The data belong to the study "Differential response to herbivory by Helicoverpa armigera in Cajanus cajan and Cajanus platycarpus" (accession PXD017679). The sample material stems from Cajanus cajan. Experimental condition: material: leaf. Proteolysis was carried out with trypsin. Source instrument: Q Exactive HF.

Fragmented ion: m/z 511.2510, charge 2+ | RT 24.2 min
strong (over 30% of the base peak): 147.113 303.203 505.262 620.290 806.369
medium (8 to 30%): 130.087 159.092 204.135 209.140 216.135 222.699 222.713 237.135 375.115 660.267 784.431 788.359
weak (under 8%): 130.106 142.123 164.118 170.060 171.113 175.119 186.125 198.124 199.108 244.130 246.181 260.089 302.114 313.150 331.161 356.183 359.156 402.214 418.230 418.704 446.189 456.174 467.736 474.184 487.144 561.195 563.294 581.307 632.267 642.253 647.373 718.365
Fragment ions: 147.11 -> y1 +K, 246.18 -> y2 +V, 303.20 -> y3 +G, 418.23 -> y4 +D, 505.26 -> y5 +S, 620.29 -> y6 +D, 806.37 -> y7 +W, 467.74 -> y8++ +K, 216.14 -> b2 +SK, 402.21 -> b3 +W, 130.09 -> y1-NH3, 244.13 -> y5-H2O++, 788.36 -> y7-H2O, 198.12 -> b2-H2O, 199.11 -> b2-NH3, 260.09 -> SDG internal, 302.11 -> WD internal, 359.16 -> SDGV internal, 375.12 -> DSDG internal, 159.09 -> W immonium
Peptide call: SKWDSDGVK (prob. 99%)
Elemental formula: C44H68N12O16 | Matched intensity: 69% | Backbone bonds with an ion: 8 of 8 | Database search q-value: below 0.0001 | Source protein: PsbP C-terminal domain-containing protein (KK1_007073, A0A151U524) | Neutral mass: 1020.487 Da | Residues the ladder does not order: none